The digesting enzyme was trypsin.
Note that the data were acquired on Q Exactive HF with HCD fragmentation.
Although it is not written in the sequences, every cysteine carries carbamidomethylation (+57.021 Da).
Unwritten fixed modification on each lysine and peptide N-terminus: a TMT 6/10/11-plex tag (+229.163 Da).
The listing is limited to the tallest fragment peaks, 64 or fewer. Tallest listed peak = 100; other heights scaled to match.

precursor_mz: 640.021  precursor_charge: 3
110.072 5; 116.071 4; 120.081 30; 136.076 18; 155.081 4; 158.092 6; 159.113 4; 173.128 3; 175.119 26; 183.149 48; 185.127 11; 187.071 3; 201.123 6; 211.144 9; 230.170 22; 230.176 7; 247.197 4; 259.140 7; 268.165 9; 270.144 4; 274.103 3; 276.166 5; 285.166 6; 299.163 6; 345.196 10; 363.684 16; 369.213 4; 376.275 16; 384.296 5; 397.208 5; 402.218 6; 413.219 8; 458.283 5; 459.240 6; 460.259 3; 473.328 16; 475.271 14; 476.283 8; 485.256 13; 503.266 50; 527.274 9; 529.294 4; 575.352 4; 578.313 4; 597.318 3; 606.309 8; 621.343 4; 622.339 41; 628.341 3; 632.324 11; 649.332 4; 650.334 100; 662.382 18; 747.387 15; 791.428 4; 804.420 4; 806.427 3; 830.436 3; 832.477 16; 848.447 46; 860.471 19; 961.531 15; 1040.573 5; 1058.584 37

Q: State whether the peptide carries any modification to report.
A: Negative.

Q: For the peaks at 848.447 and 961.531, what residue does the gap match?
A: Peak-to-peak difference 113.084; matches leucine or isoleucine (L/I), residue mass 113.084.

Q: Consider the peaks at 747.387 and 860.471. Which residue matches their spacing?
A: Gap 113.084: leucine or isoleucine (L/I), residue mass 113.084.

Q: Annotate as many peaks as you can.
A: 120.081 is immonium F | 158.092 is y1-NH3 | 173.128 is internal-VT-CO | 175.119 is y1 | 183.149 is internal-PL-CO | 187.071 is internal-GE | 201.123 is internal-VT | 211.144 is internal-PL | 230.170 is tag ion | 259.140 is y2-NH3 | 268.165 is internal-PIG | 274.103 is internal-GES | 276.166 is y2 | 345.196 is b1 | 397.208 is internal-PIGE | 402.218 is b2 | 475.271 is a3 | 476.283 is y4 | 485.256 is b3-H2O | 503.266 is b3 | 575.352 is y5 | 622.339 is a4 | 632.324 is b4-H2O | 650.334 is b4 | 662.382 is y6 | 747.387 is b5 | 791.428 is y7 | 830.436 is y8-H2O | 832.477 is a6 | 848.447 is y8 | 860.471 is b6 | 961.531 is y9 | 1040.573 is y10-H2O | 1058.584 is y10

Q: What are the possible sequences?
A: DGTFPLPIGESVTVTR
Confidence: 99%
Could also be: n/a

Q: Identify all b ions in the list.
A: b1, b2, b3, b4, b5 and b6.

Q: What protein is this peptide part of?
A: Intercellular adhesion molecule 1 (ICAM1, P05362), residues 434 to 449.

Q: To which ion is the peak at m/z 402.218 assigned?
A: m/z 402.218 is due to b2, that is, the first 2 residues (DG), charge 1+.